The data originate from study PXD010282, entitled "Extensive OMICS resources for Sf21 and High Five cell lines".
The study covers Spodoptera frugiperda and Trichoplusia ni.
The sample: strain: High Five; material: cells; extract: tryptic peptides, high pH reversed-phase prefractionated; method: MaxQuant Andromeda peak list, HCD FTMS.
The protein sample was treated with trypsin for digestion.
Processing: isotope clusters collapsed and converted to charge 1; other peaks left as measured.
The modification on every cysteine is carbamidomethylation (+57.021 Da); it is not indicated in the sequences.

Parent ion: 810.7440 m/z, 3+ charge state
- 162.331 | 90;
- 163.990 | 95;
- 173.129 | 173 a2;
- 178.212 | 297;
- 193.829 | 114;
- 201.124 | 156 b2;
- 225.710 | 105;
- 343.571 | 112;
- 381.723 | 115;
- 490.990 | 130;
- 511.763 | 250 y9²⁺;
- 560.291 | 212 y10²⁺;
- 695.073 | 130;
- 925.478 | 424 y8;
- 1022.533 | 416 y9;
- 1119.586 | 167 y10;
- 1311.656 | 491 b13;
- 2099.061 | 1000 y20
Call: SLMPTSRPAAQGNPPPEDQAPLR
Conf.: 0.60
Runners-up: n/a